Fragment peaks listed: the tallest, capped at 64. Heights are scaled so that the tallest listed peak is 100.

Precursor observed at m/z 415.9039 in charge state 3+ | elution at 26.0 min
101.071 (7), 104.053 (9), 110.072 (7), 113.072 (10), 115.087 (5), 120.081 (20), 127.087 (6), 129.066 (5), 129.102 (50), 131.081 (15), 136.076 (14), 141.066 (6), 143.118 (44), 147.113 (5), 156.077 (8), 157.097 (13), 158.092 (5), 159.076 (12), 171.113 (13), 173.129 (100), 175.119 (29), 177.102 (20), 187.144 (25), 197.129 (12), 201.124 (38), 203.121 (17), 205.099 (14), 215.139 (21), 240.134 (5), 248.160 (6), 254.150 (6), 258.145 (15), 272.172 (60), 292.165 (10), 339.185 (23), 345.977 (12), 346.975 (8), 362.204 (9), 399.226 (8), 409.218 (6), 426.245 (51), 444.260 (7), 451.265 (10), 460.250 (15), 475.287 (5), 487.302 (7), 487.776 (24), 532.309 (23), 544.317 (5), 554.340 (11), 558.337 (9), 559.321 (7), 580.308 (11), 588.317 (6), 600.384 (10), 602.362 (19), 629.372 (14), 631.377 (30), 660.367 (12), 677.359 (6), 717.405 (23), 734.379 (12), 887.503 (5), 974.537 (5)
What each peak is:
175.119: y1+ +R
272.172: y2+ +P
426.245: y4+ +PG
554.340: y5+ +K
717.405: y6+ +Y
887.503: y8+ +GI
444.260: y8++
544.317: y10++ +IS
159.076: b2+ +GT
974.537: b10+
487.776: b10++
158.092: y1-NH3+
409.218: y4-NH3+
141.066: b2-H2O+
254.150: b3-H2O+
131.081: a2+
240.134: ISG-H2O internal
258.145: ISG internal
136.076: imm. Y
Peptide candidates:
* GTISGIYKPGPR (prob. 0.99)
Mods: none
Chemical formula: C56H92N16O16
Calculated mass: 1244.6877 Da
Explained intensity: 30%
Backbone bonds with an ion: 7 of 11
Protein match: Fibrocystin-L (CHLRE_07g340450v5, A0A2K3DKH4)
Protein positions: 3874-3885
Organism: Chlamydomonas reinhardtii
Neutral mass: 1244.690 Da
Likely also present: SLVGLGGTK [z=2] - y1+ 147.113, b2+ 201.124, y2+ 248.160, y4+ 362.204, y5+ 475.287, y6+ 532.309, y7+ 631.377

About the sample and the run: The material is from Chlamydomonas reinhardtii. The study asks how different transition zone proteins control the protein composition of cilia in Chlamydomonas reinhardtii. Cilia were isolated from wild type and three transition zone mutants (tctn1, cep290, nphp4) and profiled by label-free proteomics. Experimental condition: strain: 21gr (CC-1690, mt+); genotype: wild type; material: cilia. Protein digestion was performed with trypsin. These are HCD spectra acquired on Q Exactive HF.